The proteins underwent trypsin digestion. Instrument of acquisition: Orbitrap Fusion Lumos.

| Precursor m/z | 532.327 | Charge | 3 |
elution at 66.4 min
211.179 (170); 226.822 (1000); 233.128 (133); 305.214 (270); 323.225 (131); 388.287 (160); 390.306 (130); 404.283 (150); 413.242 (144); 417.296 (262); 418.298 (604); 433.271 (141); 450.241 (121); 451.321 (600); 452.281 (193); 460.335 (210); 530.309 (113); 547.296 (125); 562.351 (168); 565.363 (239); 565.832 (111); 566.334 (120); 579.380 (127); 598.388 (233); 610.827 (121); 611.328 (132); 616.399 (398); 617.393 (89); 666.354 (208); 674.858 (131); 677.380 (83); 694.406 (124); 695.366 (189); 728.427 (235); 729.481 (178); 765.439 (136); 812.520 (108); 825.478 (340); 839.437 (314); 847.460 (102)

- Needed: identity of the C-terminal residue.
  K = lysine.

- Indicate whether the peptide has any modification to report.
  Yes, report a TMTpro tag on the N-terminus and a TMTpro tag on K9.

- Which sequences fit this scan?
  1. [TMTpro]-LPTLTADQK[TMTpro] - 0.99

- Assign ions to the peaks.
  418.30 (b_1) | 451.32 (y_1) | 616.40 (b_3) | 305.21 (whole tag) | 598.39 (b_3-H2O) | 729.48 (b_4) | 562.35 (y_2-NH3) | 413.24 (int(PTLT)) | 765.44 (y_4) | 390.31 (a_1) | 579.38 (y_2) | 694.41 (y_3) | 812.52 (b_5-H2O) | 677.38 (y_3-NH3)

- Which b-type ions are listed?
  b1, b3 and b4.

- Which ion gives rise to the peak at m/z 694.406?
  The ion at m/z 694.406 is y_3, corresponding to the last 3 residues (DQK), charge 1+.

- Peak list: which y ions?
  y1, y2, y3 and y4.